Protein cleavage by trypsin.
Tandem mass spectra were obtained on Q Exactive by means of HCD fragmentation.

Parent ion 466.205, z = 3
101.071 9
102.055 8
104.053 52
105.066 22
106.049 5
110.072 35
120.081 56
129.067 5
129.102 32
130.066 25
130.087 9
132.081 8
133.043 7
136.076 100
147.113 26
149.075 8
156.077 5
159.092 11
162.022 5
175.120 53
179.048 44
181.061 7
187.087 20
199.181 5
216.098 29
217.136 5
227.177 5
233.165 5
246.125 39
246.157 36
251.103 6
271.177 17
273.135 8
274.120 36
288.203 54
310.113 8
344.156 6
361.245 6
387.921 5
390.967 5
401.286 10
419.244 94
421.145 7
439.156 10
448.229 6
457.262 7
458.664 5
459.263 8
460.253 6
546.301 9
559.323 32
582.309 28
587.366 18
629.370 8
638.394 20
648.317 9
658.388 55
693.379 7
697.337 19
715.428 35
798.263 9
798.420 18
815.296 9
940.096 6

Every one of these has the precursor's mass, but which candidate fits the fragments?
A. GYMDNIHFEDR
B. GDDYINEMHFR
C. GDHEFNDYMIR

Option C: GDHEFNDYMIR. Ion types: b and y; matched: 1 for A, 1 for B and 8 for C.

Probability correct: 99%
Fragment assignments: 102.06: immonium E, 104.05: immonium M, 110.07: immonium H, 120.08: immonium F, 136.08: immonium Y, 175.12: y1, 271.18: y2-NH3, 288.20: y2, 310.11: b3, 419.24: y3, 421.15: b4-H2O, 439.16: b4, 582.31: y4, 697.34: y5, 798.26: b7-NH3, 815.30: b7